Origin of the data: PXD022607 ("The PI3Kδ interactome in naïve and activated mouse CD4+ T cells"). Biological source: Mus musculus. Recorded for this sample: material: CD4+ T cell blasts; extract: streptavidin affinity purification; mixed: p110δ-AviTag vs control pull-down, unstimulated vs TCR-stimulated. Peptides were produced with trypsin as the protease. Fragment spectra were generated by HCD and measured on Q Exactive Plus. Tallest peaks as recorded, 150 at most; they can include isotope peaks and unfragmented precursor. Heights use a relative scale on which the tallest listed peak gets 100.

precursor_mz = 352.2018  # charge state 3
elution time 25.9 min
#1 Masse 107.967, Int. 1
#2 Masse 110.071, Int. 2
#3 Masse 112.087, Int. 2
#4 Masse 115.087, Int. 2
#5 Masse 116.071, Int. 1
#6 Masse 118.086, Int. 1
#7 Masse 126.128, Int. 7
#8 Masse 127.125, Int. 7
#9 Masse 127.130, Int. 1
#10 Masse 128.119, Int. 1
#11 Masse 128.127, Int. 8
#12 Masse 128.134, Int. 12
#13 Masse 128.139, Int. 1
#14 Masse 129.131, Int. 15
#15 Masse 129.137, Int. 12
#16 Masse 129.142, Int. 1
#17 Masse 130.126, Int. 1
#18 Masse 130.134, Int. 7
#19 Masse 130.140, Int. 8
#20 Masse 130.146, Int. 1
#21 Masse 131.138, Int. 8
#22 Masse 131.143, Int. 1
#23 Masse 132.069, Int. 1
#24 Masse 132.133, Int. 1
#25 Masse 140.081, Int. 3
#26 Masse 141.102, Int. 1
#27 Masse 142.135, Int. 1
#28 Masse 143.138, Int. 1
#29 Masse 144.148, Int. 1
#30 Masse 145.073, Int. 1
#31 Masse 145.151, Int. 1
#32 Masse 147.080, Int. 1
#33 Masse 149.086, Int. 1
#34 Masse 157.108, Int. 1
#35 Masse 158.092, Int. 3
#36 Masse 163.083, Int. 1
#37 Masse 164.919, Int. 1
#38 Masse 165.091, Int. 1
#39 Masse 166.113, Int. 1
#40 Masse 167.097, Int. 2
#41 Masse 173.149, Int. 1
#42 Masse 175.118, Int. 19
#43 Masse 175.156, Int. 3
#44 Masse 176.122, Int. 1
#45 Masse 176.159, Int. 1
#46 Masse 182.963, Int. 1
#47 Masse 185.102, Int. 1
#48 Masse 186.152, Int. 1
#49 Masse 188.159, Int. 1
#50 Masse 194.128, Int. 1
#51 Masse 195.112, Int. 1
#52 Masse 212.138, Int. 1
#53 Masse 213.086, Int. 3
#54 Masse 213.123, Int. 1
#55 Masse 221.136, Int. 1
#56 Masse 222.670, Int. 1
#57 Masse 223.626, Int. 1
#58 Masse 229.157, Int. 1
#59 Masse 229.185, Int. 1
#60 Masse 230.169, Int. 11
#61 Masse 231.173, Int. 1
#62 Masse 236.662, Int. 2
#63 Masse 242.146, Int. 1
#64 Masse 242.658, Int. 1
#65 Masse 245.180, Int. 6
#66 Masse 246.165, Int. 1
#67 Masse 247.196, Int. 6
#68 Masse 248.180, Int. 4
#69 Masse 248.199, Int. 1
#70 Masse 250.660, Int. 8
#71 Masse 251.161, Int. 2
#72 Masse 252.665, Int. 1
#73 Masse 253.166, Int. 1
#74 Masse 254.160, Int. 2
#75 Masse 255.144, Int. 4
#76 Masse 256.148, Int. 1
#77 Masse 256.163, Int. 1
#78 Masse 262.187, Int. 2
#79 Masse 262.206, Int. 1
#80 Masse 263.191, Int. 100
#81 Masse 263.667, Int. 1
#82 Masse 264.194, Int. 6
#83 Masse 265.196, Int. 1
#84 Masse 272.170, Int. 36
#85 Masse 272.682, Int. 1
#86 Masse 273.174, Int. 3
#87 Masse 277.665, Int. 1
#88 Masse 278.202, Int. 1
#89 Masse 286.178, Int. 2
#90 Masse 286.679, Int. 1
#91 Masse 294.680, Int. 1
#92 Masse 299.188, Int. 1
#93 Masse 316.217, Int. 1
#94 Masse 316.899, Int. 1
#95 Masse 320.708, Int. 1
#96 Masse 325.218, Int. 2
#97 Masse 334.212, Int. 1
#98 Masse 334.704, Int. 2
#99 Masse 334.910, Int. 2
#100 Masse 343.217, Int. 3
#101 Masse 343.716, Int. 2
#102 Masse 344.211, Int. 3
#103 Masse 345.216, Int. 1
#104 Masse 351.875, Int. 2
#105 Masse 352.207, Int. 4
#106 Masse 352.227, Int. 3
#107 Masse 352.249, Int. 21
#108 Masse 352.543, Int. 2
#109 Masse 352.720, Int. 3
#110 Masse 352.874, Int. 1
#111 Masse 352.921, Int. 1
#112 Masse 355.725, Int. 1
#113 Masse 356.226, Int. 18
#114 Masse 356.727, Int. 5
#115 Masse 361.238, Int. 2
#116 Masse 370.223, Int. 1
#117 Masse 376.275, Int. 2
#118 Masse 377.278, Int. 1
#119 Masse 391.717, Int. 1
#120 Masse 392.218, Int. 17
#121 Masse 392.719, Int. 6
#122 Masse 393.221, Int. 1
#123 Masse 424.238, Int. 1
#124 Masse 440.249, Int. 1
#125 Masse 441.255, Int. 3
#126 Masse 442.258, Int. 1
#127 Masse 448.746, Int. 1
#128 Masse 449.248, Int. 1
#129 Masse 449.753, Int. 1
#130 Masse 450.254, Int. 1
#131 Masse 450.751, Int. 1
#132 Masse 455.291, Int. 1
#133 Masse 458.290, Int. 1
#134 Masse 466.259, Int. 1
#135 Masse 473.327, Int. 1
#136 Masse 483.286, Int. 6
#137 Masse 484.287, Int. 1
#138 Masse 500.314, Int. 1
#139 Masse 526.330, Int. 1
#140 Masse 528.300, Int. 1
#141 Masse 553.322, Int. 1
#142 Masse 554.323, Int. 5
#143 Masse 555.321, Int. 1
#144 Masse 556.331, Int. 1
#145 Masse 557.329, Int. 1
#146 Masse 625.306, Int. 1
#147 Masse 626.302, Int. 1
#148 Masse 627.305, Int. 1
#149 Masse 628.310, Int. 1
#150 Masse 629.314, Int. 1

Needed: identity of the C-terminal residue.
R, that is, arginine.

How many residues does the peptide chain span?
7 residues in total.

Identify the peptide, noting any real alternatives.
[+229.1629]-NRAPDPR
Reliability: 99%

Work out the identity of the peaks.
  175.118 y1+ +R
  272.170 y2+ +P
  344.211 b1+ +[+229.1629]-N
  500.314 b2+ +R
  250.660 b2++
  286.178 b3++ +A
  334.704 b4++ +P
  392.218 b5++ +D
  157.108 y1-H2O+
  158.092 y1-NH3+
  254.160 y2-H2O+
  255.144 y2-NH3+
  483.286 b2-NH3+
  242.146 b2-NH3++
  554.323 b3-NH3+
  277.665 b3-NH3++
  316.217 a1+
  112.087 R-NH3 immonium
  230.169 tag ion
  126.128 tag reporter
  127.125 tag reporter
  127.130 tag reporter
  128.127 tag reporter
  128.134 tag reporter
  128.139 tag reporter
  129.131 tag reporter
  129.137 tag reporter
  129.142 tag reporter
  130.134 tag reporter
  130.140 tag reporter
  130.146 tag reporter
  131.138 tag reporter
  131.143 tag reporter
  176.122 y1+ isotope
  231.173 tag ion isotope
  251.161 b2++ isotope
  256.148 y2-NH3+ isotope
  273.174 y2+ isotope
  286.679 b3++ isotope
  345.216 b1+ isotope
  392.719 b5++ isotope
  393.221 b5++ 2nd isotope
  484.287 b2-NH3+ isotope
  555.321 b3-NH3+ isotope